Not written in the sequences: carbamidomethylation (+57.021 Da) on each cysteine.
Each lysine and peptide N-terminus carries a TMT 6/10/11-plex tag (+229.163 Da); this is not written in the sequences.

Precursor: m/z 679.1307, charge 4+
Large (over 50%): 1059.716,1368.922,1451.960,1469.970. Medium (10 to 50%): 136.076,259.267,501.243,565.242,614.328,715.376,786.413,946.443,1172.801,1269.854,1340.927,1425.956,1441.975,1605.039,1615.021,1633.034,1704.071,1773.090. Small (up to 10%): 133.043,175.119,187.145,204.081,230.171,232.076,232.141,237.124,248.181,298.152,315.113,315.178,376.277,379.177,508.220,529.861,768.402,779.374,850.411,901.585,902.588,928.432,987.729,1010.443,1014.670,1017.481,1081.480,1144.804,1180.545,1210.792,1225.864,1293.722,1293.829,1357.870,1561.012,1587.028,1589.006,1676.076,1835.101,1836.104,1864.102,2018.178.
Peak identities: 175.119 is y1, 232.141 is y2, 379.177 is y3, 508.220 is y4, 565.242 is y5, 779.374 is y7, 850.411 is y8, 1010.443 is y9, 1081.480 is y10, 1059.716 is b3, 1172.801 is b4, 1269.854 is b5, 1368.922 is b6, 1469.970 is b7, 1633.034 is b8, 1704.071 is b9, 1864.102 is b10, 315.178 is y3-CH4SO, 501.243 is y5-CH4SO, 614.328 is y6-CH4SO, 715.376 is y7-CH4SO, 786.413 is y8-CH4SO, 946.443 is y9-CH4SO, 1017.481 is y10-CH4SO, 1180.545 is y11-CH4SO, 1451.960 is b7-H2O, 1615.021 is b8-H2O, 2018.178 is b12-H2O, 1144.804 is a4, 1340.927 is a6, 1441.975 is a7, 1605.039 is a8, 1676.076 is a9, 1836.104 is a10, 204.081 is internal AC-CO, 232.076 is internal AC, 133.043 is imm. C(cam), 136.076 is imm. Y, 230.171 is tag ion
Sequence: KKDIPVTYACATLGEM[Oxidation]GR [99%]
PTMs: oxidation on M16; Molecular formula: C110[13C]12H204N27[15N]3O34S2; Calculated mass: 2712.4911 Da; Error: +0.9 ppm; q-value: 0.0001; Measured neutral mass: 2712.494 Da; Stretches of unproven order: K1-D3, T12-L13

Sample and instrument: Sample from Bacillus subtilis PY79. Recorded for this sample: strain: PY79; material: mature spores; extract: high pH reversed-phase peptide fraction; fraction: 6. Enzyme: trypsin. These spectra were measured on Orbitrap Fusion.